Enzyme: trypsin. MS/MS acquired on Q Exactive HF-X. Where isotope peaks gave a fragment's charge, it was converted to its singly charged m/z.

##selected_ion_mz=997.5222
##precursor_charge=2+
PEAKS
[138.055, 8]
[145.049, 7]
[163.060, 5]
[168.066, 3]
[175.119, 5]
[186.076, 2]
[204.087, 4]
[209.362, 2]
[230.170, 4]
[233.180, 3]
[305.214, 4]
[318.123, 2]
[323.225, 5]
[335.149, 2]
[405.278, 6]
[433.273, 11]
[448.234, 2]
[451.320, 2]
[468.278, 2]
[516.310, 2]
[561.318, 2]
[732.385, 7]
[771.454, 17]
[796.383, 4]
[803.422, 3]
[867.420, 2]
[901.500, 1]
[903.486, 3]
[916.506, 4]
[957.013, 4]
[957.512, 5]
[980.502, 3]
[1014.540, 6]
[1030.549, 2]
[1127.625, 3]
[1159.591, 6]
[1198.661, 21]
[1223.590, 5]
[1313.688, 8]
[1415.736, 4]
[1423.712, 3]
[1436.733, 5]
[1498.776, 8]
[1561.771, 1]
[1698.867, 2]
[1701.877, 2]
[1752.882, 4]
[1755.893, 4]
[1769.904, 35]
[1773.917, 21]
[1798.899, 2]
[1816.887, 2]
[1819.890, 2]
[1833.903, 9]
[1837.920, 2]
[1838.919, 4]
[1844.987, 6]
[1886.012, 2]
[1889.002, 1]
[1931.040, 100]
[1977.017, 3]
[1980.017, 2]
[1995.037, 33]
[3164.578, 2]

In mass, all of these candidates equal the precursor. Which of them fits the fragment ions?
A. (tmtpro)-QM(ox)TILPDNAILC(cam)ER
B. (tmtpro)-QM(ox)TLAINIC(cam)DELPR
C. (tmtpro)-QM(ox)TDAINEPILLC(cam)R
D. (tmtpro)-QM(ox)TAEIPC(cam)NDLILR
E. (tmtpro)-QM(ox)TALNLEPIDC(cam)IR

C fits best. Series b and y, matched ions: 5 for A, 5 for B, 15 for C, 6 for D and 6 for E.

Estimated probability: 0.98
Ions assigned: 175.119 -> y1; 305.214 -> tag ion; 318.123 -> y2-NH3; 335.149 -> y2; 405.278 -> a1; 433.273 -> b1; 448.234 -> y3; 516.310 -> b2-CH4SO; 561.318 -> y4; 732.385 -> b4-CH4SO; 771.454 -> y6; 796.383 -> b4; 803.422 -> b5-CH4SO; 867.420 -> b5; 916.506 -> b6-CH4SO; 980.502 -> b6; 1014.540 -> y8; 1030.549 -> b7-CH4SO; 1127.625 -> y9; 1159.591 -> b8-CH4SO; 1198.661 -> y10; 1223.590 -> b8; 1313.688 -> y11; 1561.771 -> y13